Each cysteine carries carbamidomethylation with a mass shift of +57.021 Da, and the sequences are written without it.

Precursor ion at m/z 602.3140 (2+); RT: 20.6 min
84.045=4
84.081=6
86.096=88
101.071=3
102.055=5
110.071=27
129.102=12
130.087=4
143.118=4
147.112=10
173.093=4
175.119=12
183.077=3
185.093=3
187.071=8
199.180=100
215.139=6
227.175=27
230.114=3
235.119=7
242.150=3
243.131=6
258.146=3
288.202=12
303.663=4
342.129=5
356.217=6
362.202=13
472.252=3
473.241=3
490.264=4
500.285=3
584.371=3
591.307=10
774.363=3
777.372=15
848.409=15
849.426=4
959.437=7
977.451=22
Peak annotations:
y1 +K	147.112
y3 +SQ	362.202
y4 +Q	490.264
y5 +T	591.307
y7 +GE	777.372
y8 +A	848.409
y9 +E	977.451
b2 +LI	227.175
b3 +E	356.217
y1-H2O	129.102
y1-NH3	130.087
y2-NH3	258.146
y4-H2O	472.252
y9-H2O	959.437
a2	199.180
int. GE	187.071
int. TQ	230.114
E-H2O immonium	84.045
K-NH3 immonium	84.081
L/I immonium	86.096
Q immonium	101.071
E immonium	102.055
Putative IDs:
#1 LIEAGETQSQK	almost certain, 99%
Mods: none | Formula: C50H86N14O20 | Theoretical neutral mass: 1202.6143 Da | Error: -0.7 ppm | Explained intensity: 77% | Bond coverage: 7 of 10 | Protein: TBC1 domain family member 31 (TBC1D31, Q96DN5) | Protein positions: 867-877 | Protein's organism: Homo sapiens | Measured neutral mass: 1202.613 Da

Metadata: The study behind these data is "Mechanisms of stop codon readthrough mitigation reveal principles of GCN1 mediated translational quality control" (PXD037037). Species in the dataset: Caenorhabditis elegans and Homo sapiens. The digesting enzyme was trypsin. How were the spectra acquired? On Q Exactive HF, using HCD.